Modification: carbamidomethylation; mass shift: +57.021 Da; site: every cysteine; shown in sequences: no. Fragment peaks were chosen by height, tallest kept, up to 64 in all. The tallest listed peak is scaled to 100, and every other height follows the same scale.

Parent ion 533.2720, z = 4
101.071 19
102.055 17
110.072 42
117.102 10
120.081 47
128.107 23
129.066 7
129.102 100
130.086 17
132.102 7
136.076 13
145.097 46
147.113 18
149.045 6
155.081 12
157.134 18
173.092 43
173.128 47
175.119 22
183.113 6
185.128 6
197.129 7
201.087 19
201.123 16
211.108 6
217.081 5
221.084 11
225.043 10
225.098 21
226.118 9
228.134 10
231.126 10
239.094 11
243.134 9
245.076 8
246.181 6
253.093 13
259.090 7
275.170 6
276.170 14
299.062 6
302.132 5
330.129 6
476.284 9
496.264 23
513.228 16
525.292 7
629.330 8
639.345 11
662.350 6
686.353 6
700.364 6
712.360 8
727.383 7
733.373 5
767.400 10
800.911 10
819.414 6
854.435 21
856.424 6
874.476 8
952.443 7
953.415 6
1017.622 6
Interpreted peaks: y1 +L (132.102), y4 +HDE (513.228), y6 +AK (712.360), y12²⁺ (727.383), y13²⁺ +F (800.911), b2 +VT (201.123), y2-H2O (243.134), y8-NH3 (952.443), y14-H2O²⁺ (856.424), b2-H2O (183.113), a2 (173.128), internal TAE (302.132), internal AEE (330.129), imm(Q) (101.071), imm(E) (102.055), imm(H) (110.072), imm(F) (120.081)
Interpretation: VTAEEFKLKDQEAKHDEL
Assignment confidence: probable, 90%
Mods: none | Precursor mass error: -2.4 ppm | Share of listed intensity explained: 29% | Bonds covered: 6 of 17 | Observed mass: 2129.059 Da

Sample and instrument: Biological source: Homo sapiens. The sample: material: primary fibroblasts; treatment: interleukin 1-beta; extract: cytoplasmic fraction; method: Q Exactive, data-dependent, label-free. Fragmented using HCD.